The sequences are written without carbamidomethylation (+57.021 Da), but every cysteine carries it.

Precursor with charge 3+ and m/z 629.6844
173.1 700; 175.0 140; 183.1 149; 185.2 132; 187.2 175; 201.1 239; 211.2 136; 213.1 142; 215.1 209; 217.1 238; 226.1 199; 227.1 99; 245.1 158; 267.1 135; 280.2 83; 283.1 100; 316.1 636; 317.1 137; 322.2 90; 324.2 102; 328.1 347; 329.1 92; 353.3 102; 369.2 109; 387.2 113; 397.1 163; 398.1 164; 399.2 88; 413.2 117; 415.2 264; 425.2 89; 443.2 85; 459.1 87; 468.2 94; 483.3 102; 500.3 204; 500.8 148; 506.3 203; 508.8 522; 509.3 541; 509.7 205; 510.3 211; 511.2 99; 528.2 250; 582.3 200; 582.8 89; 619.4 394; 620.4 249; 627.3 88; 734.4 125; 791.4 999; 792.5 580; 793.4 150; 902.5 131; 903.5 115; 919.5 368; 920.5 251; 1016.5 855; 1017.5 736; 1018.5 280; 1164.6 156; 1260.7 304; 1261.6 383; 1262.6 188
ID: SLDVLVPFPQGDLALFR
Estimated confidence: very high, 99%
Alternatives: none found
Modified residues: none
Monoisotopic mass: 1886.0302 Da
Source protein: Uncharacterized protein (Tery_5011, Q10V01)
Protein's organism: Trichodesmium erythraeum
Neutral mass: 1886.031 Da
Stretches of unproven order: S1-L2, A14-L15
Peak annotations: y7 = 791.4 | y9 = 1016.5 | a2 = 173.1 | b3 = 316.1 | y7 isotope = 792.5 | y9++ = 509.3 | y5 = 619.4 | y8 = 919.5 | y11 = 1260.7 | b4 = 415.2 | y8 isotope = 920.5 | b5 = 528.2 | b2 = 201.1 | y4 = 506.3 | y10++ = 582.3 | b4-H2O = 397.1 | b2-H2O = 183.1 | y1 = 175.0 | y8-NH3 = 902.5 | y6 = 734.4 | a4 = 387.2 | y2 = 322.2 | b6 = 627.3

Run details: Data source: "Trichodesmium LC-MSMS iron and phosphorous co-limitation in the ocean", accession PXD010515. Species: Trichodesmium erythraeum IMS101. Sample conditions: strain: IMS101. Protein cleavage by trypsin. Instrument used: Orbitrap Fusion. Expect fragment mass errors of up to 0.5 m/z.